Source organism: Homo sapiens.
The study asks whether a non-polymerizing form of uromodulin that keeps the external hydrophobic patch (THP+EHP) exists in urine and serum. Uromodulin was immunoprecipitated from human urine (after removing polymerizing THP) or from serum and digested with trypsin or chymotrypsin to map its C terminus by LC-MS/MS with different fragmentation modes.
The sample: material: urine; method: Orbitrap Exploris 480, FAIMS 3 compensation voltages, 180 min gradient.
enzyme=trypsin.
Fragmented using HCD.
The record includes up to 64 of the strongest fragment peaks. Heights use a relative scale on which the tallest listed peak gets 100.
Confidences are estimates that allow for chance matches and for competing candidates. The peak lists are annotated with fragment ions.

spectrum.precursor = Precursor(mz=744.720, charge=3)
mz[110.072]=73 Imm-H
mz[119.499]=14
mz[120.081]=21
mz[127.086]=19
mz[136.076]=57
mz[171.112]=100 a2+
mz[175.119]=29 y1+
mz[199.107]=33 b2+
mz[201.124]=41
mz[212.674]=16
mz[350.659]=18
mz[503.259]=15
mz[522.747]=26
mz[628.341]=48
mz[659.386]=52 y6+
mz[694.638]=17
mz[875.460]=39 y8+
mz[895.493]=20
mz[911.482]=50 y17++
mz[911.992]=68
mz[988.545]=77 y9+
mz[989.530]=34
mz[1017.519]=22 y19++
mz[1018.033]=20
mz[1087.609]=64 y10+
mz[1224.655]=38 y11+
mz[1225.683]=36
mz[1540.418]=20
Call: TPPDPVNGMVHVITDIQVGSR (0.90)
Modifications: none
Formula: C96H158N28O31S
Theoretical neutral mass: 2231.1369 Da
Explained intensity: 54%
Bond coverage: 8 of 20
Taxon: Homo sapiens
Neutral mass: 2231.138 Da
Order not shown by the fragments: T1-P2, P3-D4, P5-V10, T14-D15, I16-S20